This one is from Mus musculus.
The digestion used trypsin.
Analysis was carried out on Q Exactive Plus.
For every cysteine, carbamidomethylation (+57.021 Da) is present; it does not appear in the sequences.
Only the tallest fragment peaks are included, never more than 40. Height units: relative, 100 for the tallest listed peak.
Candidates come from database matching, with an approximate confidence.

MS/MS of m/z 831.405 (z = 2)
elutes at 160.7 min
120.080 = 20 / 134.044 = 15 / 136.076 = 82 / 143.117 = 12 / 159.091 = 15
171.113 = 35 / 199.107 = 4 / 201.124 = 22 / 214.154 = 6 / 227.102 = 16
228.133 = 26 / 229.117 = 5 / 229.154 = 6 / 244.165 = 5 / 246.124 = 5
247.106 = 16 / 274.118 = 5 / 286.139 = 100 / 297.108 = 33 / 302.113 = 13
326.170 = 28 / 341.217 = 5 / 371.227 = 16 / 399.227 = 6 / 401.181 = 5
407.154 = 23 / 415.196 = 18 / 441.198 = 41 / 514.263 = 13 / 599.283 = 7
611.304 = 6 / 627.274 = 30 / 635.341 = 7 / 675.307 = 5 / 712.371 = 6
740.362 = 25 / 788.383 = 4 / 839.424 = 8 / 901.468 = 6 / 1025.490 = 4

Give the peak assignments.
y1 at 134.04; y2 at 297.11; b2 at 171.11; b3 at 286.14; b4 at 399.23; b9 at 1025.49; y3-H2O at 407.15; a2 at 143.12; a4 at 371.23; internal PE-CO at 199.11; internal LD-CO at 201.12; internal PE at 227.10; internal VQ at 228.13; internal LD at 229.12; internal DW-CO at 274.12; internal DW at 302.11; internal DIP at 326.17; internal IVQ at 341.22; internal VDW at 401.18; internal DWI at 415.20; internal PEVD at 441.20; internal VDWI at 514.26; internal PEVDW at 627.27; internal PEVDWI at 740.36; Imm-Y at 136.08; Imm-W at 159.09

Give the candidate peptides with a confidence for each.
#1 GLDIPEVDWIVQYD (firm, 99%)